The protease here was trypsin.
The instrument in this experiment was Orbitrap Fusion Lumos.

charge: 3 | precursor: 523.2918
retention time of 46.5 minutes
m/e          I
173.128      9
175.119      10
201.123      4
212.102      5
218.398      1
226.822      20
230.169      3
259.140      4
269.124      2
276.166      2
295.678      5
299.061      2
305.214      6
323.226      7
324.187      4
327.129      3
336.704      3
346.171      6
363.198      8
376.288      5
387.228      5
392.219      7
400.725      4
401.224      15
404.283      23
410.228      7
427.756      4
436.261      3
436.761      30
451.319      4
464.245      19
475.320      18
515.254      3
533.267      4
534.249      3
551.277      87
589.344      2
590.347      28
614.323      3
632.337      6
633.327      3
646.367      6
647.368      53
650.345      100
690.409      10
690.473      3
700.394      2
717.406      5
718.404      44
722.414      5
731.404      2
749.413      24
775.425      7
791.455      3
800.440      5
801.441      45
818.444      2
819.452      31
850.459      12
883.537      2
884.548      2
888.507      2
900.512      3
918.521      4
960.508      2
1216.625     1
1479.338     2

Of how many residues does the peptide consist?
Length: 13 residues.

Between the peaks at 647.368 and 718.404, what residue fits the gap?
A residue mass of 71.037, that of alanine (A), matches the observed gap of 71.036.

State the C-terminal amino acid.
Arginine, i.e. R.

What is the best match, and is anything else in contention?
[TMTpro]-VADGATVVSTSTR
Confidence in the match: high

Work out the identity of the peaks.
{"int(TV-CO)": 173.128, "y1+": 175.119, "int(TV)": 201.123, "y2-NH3+": 259.140, "y2+": 276.166, "cleaved tag": 305.214, "y3-NH3+": 346.171, "y3+": 363.198, "a1+": 376.288, "b1+": 404.283, "y4+": 464.245, "b2+": 475.320, "y5-H2O+": 533.267, "y5-NH3+": 534.249, "y5+": 551.277, "b3+": 590.347, "y6-H2O+": 632.337, "b4+": 647.368, "y6+": 650.345, "a5+": 690.409, "b5-H2O+": 700.394, "b5+": 718.404, "y7-H2O+": 731.404, "y7+": 749.413, "a6+": 791.455, "b6-H2O+": 801.441, "b6+": 819.452, "y8+": 850.459, "b7-H2O+": 900.512, "b7+": 918.521, "y10-H2O+": 960.508}

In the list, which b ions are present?
b1, b2, b3, b4, b5, b6 and b7.

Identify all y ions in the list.
y1, y2, y3, y4, y5, y6, y7 and y8.

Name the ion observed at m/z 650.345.
That's y6+ at m/z 650.345, in other words the last 6 residues (VSTSTR), charge 1+.

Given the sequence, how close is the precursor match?
Theory gives m/z 523.2919; the error is then -0.1 ppm.